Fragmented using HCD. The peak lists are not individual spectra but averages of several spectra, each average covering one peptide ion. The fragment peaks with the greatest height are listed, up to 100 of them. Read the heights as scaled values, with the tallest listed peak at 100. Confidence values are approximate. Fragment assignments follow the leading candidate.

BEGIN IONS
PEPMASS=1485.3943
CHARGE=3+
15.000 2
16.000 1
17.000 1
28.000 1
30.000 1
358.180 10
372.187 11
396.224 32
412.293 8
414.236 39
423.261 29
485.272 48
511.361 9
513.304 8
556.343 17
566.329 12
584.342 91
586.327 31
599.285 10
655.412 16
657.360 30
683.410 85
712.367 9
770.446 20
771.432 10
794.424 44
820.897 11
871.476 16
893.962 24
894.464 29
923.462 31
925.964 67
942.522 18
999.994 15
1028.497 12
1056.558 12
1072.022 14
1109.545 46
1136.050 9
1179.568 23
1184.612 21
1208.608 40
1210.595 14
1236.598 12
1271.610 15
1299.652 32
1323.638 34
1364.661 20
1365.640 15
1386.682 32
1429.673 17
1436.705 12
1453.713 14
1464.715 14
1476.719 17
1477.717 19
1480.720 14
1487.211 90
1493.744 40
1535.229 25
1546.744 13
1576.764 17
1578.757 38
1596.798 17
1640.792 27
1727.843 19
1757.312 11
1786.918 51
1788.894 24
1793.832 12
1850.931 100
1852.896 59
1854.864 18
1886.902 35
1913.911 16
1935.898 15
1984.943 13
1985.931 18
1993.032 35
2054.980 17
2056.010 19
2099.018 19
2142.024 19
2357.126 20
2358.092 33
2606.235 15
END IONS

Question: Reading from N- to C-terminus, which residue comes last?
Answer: K = lysine.

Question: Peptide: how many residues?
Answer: 42 residues long.

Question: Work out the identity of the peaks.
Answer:
423.261	y3 +YLK
586.327	y4 +Y
657.360	y5 +A
794.424	y6 +H
923.462	y7 +E
1109.545	y8 +W
1208.608	y9 +V
1323.638	y10 +D
1436.705	y11 +L
1493.744	y12 +G
1640.792	y13 +M(+15.99)
820.897	y13++
1850.931	y15 +PI
925.964	y15++
2054.980	y17 +GF
2142.024	y18 +S
2357.126	y21 +SGA
1429.673	y26++
1935.898	y36++
414.236	b4
485.272	b5 +A
584.342	b6 +V
683.410	b7 +V
770.446	b8 +S
871.476	b9 +T
942.522	b10 +A
1056.558	b11 +N
1184.612	b12 +Q
1299.652	b13 +D
1386.682	b14 +S
1596.798	b16 +PL
1727.843	b17 +M
1913.911	b19 +GE
1984.943	b20 +A
1476.719	y12-NH3
1576.764	y13-CH4SO
1786.918	y15-CH4SO
893.962	y15-CH4SO++
1477.717	y27-NH3++
396.224	b4-H2O
566.329	b6-H2O
1757.312	b35-H2O++
556.343	a6
655.412	a7
358.180	internal PIM(+15.99)
412.293	internal KLAV
599.285	internal PLMGEA
894.464	y15-CH4SO++ 13C
1985.931	b20 13C
2056.010	y17 13C
2358.092	y21 13C

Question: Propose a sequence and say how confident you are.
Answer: {"GDKLAVVSTANQDSPLMGEAISGASGFPIM(+15.99)GLDVWEHAYYLK": 0.99}

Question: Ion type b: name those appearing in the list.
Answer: b4, b5, b6, b7, b8, b9, b10, b11, b12, b13, b14, b16, b17, b19 and b20.

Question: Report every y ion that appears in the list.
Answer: y3, y4, y5, y6, y7, y8, y9, y10, y11, y12, y13, y15, y17, y18, y21, y26 and y36.